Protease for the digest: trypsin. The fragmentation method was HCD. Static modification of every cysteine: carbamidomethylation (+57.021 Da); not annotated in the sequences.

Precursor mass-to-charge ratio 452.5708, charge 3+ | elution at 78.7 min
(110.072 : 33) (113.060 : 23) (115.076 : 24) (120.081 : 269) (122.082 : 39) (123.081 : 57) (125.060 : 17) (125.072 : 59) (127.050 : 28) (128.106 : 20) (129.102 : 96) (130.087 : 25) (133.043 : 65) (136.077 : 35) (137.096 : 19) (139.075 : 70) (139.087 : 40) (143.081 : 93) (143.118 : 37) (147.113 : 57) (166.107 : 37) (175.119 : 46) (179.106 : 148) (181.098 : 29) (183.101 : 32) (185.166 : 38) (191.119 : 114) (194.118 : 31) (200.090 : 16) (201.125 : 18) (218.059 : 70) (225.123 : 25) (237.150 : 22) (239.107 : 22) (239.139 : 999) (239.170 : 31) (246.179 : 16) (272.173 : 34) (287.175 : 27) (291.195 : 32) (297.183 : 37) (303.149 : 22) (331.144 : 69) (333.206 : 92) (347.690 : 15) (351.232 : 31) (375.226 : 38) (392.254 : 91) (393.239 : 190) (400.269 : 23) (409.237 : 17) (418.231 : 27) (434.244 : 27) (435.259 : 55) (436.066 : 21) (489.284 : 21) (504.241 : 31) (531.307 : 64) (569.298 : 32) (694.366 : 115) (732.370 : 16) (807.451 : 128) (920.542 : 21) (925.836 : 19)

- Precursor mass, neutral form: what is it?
  The neutral mass is 1354.691 Da, from (m/z − 1.00728) × 3.

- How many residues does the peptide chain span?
  Residues: 11.

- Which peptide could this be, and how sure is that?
  AFCGILYMKPR
Est. probability: 99%

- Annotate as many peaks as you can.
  {"175.119": "y1+", "272.173": "y2+", "400.269": "y3+", "531.307": "y4+", "694.366": "y5+", "347.690": "y5++", "807.451": "y6+", "920.542": "y7+", "489.284": "y8++", "569.298": "y9++", "191.119": "a2+", "331.144": "internal CGI", "120.081": "F immonium", "133.043": "C(cam) immonium", "136.077": "Y immonium"}